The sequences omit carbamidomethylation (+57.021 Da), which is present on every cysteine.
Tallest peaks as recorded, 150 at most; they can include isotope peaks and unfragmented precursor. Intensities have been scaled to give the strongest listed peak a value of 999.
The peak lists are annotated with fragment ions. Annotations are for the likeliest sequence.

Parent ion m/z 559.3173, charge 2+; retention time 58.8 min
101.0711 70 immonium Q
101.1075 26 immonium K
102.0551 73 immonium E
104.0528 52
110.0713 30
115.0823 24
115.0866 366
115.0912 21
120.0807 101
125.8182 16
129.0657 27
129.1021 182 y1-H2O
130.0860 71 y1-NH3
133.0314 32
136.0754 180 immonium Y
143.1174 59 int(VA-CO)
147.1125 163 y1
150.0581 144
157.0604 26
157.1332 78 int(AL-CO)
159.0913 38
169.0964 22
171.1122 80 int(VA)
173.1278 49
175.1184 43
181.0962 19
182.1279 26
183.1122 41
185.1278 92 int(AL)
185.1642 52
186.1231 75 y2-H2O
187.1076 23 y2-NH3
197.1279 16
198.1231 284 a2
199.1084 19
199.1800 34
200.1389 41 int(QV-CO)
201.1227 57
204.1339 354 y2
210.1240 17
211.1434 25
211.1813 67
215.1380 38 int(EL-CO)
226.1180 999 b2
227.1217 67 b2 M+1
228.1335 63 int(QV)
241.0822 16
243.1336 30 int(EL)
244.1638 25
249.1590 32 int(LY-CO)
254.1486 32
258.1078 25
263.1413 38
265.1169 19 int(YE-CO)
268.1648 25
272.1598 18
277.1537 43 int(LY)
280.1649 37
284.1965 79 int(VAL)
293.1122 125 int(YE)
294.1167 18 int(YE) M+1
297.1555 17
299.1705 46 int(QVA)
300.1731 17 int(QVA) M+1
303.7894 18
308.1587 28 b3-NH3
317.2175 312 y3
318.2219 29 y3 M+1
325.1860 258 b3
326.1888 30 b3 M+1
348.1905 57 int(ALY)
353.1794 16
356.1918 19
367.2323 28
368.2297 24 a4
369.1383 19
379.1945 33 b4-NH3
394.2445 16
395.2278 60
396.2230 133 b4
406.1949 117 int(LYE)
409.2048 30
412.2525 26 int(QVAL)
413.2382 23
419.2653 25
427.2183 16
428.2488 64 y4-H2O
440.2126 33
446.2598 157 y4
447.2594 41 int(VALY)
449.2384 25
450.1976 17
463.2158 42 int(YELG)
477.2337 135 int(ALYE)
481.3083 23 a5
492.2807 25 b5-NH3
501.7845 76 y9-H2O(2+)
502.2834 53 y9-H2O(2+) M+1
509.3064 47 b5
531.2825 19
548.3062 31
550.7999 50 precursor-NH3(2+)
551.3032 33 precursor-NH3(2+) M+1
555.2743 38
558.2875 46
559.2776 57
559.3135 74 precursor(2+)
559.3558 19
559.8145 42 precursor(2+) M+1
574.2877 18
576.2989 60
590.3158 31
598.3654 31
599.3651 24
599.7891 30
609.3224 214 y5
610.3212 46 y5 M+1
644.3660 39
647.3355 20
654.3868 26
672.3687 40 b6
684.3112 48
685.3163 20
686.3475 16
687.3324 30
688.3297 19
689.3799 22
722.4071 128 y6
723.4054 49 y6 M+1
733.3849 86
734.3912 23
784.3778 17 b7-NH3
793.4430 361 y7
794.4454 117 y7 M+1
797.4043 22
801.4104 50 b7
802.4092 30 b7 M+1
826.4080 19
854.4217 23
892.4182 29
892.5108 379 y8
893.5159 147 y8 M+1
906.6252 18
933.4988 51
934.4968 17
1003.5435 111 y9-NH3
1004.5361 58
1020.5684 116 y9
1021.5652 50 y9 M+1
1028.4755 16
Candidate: PQVALYELGK
Probability: 99%
Not ruled out: none
PTMs: none
Molecular formula: C52H84N12O15
Calculated monoisotopic mass: 1116.6179 Da
Explained intensity: 71%
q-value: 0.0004
Observed mass: 1116.620 Da
Termini: one end was not made by the enzyme
Residues whose order the peaks leave open: none

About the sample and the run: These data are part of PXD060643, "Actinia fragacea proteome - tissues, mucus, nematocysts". Sample organism: Actinia fragacea. Conditions of this sample: material: nematocysts; extract: SDT buffer protein extract, trypsin digest. Digested with trypsin. MS/MS acquired on Q Exactive HF.